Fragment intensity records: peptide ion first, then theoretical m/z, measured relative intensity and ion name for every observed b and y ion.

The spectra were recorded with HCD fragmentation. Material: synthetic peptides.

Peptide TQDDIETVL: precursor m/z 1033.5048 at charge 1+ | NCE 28
230.1135	41	b2
345.1405	16	b3
460.1674	100	b4
573.2515	51	b5
702.2941	49	b6
803.3417	37	b7
902.4102	22	b8

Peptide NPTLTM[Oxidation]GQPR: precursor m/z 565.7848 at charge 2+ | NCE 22
212.1030	31	b2
272.1717	69	y2
313.1506	12	b3
353.1711	6	y6 2+
400.2303	6	y3
426.2347	19	b4
457.2518	31	y4
460.2369	38	y8 2+
508.7633	100	y9 2+
527.2824	12	b5
604.2872	25	y5
705.3348	100	y6
818.4189	38	y7
859.3978	19	b8
919.4666	25	y8

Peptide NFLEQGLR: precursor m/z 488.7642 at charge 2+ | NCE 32
175.1190	26	y1
262.1186	19	b2
288.2030	7	y2
345.2245	12	y3
375.2027	10	b3
473.2831	32	y4
602.3256	75	y5
715.4097	100	y6
862.4781	6	y7

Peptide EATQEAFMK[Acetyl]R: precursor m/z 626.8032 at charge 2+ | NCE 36
175.1190	29	y1
201.0870	19	b2
345.2245	20	y2
430.1932	4	b4
476.2650	39	y3
623.3334	63	y4
694.3705	100	y5
823.4131	85	y6
951.4717	28	y7
1052.5193	16	y8
1123.5564	1	y9

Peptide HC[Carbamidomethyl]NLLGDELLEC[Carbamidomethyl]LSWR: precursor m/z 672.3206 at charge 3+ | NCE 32
175.1190	28	y1
298.0968	5	b2
361.1983	25	y2
412.1398	7	b3
448.2303	45	y3
470.2031	12	b8 2+
525.2238	24	b4
526.7451	6	b9 2+
561.3143	28	y4
638.3079	29	b5
695.3293	11	b6
721.3450	72	y5
810.3563	28	b7
850.3876	100	y6
939.3989	89	b8
963.4717	55	y7
1052.4829	50	b9
1076.5558	12	y8
1165.5670	6	b10

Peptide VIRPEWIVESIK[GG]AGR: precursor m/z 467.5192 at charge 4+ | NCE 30
175.1190	12	y1
213.1598	16	b2
232.1404	24	y2
273.1613	19	y4 2+
303.1775	75	y3
329.7034	13	y5 2+
369.2609	9	b3
373.2194	14	y6 2+
391.2214	15	b6 2+
437.7407	11	y7 2+
447.7634	16	b7 2+
487.2749	14	y8 2+
497.2976	7	b8 2+
545.3154	100	y4
595.3562	49	b5
658.3995	21	y5
745.4315	66	y6
781.4355	88	b6
874.4741	46	y7
894.5196	51	b7
973.5425	13	y8
993.5880	9	b8

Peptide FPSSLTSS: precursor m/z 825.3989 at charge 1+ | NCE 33
245.1284	100	b2
294.1296	16	y3
332.1605	57	b3
419.1925	68	b4
532.2766	60	b5
633.3243	39	b6
678.3304	69	y7
720.3563	17	b7

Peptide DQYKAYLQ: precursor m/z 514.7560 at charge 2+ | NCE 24
147.0764	100	y1
244.0928	59	b2
260.1605	26	y2
385.1794	2	b6 2+
407.1561	8	b3
423.2238	3	y3
441.7214	4	b7 2+
457.2425	2	y7 2+
494.2609	4	y4
535.2511	3	b4
606.2882	8	b5
622.3559	20	y5
769.3515	37	b6
785.4192	88	y6
882.4356	65	b7

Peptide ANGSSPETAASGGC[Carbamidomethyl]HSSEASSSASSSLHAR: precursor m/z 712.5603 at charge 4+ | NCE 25
186.0873	14	b2
243.1088	7	b3
330.1408	3	b4
379.2012	4	y7 2+
383.2150	5	y3
414.7198	3	y8 2+
417.1729	5	b5
583.3311	4	y5
625.6064	4	y19 3+
643.2682	3	b7
654.6171	4	y20 3+
670.3631	8	y6
678.2961	7	y21 3+
701.9752	7	y22 3+
732.3397	3	y15 2+
735.6577	4	y23 3+
757.3951	14	y7
778.6719	4	y24 3+
811.0228	100	y25 3+
828.4323	4	y8
840.0335	32	y26 3+
869.0442	8	y27 3+
888.0513	16	y28 3+
915.4643	4	y9
937.9059	5	y19 2+
981.4219	7	y20 2+
1002.4963	3	y10
1016.9405	5	y21 2+
1052.4591	7	y22 2+
1089.5283	4	y11
1102.9829	5	y23 2+

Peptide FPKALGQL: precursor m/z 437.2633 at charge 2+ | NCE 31
132.1019	100	y1
245.1284	17	b2
279.1759	6	b5 2+
307.6867	6	b6 2+
363.7291	25	y7 2+
371.7159	7	b7 2+
373.2234	9	b3
444.2605	29	b4
557.3446	30	b5
614.3661	54	b6
629.3981	24	y6
726.4509	54	y7
742.4246	67	b7

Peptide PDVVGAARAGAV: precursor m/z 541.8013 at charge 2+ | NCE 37
118.0863	2	y1
189.1234	1	y2
213.0870	100	b2
312.1554	51	b3
411.2238	3	b4
473.2831	3	y5
544.3202	6	y6
615.3573	10	y7
672.3787	93	y8
771.4471	56	y9
870.5156	23	y10
985.5425	24	y11

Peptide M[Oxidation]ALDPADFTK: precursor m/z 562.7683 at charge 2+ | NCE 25
147.1128	5	y1
219.0798	68	b2
248.1605	6	y2
332.1638	57	b3
339.6765	8	y6 2+
395.2289	11	y3
397.1900	1	y7 2+
447.1908	38	b4
453.7320	2	y8 2+
510.2558	4	y4
581.2930	4	y5
678.3457	100	y6
730.3076	3	b7
793.3727	71	y7
877.3760	2	b8
906.4567	53	y8
977.4938	11	y9

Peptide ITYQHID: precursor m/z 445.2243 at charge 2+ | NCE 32
215.1390	27	b2
384.1878	100	y3
512.2463	20	y4
643.3198	32	b5
675.3097	38	y5
776.3574	54	y6